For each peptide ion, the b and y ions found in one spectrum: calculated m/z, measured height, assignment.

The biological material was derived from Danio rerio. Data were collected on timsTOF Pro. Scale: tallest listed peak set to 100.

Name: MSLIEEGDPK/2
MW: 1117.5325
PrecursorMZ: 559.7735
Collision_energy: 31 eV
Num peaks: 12
244.166 12 y2
332.164 29 b3
359.193 10 y3
416.214 23 y4
445.248 39 b4
545.257 44 y5
574.291 24 b5
674.299 100 y6
787.383 18 y7
875.382 9 b8
900.467 45 y8
987.499 58 y9

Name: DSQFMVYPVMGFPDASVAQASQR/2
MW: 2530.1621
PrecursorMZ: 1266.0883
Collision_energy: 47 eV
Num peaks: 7
461.247 90 y4
660.342 92 y6
708.302 100 b6
1067.487 45 b9
1129.560 90 y11
1333.650 51 y13
1660.811 41 y16

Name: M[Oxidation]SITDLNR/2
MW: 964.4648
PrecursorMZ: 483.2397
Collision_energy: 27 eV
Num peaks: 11
235.075 24 b2
289.162 32 y2
348.159 19 b3
402.246 100 y3
449.206 15 b4
517.273 48 y4
564.233 8 b5
618.321 100 y5
677.317 15 b6
731.405 29 y6
818.437 53 y7

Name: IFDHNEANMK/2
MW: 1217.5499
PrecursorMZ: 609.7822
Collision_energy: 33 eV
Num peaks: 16
261.160 12 b2
278.153 43 y2
376.187 21 b3
392.196 42 y3
463.233 60 y4
513.246 34 b4
592.276 63 y5
627.289 65 b5
706.319 67 y6
756.331 50 b6
827.368 44 b7
843.378 100 y7
941.411 34 b8
958.405 93 y8
1072.452 22 b9
1105.473 12 y9

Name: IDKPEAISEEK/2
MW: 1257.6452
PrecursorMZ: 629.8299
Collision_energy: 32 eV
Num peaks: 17
276.155 44 y2
357.213 25 b3
405.198 23 y3
454.266 42 b4
492.230 19 y4
583.309 35 b5
605.314 29 y5
654.346 22 b6
676.351 38 y6
767.430 35 b7
805.394 8 y7
854.462 8 b8
902.447 100 y8
983.504 8 b9
1030.542 34 y9
1112.547 31 b10
1145.568 18 y10

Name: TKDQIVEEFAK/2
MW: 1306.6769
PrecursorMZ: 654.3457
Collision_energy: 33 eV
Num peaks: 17
218.150 100 y2
230.150 48 b2
345.177 79 b3
365.218 59 y3
473.235 48 b4
494.261 79 y4
586.320 30 b5
623.304 27 y5
685.388 49 b6
722.372 90 y6
814.430 32 b7
835.456 85 y7
943.473 66 b8
963.515 49 y8
1078.542 99 y9
1090.542 37 b9
1161.579 15 b10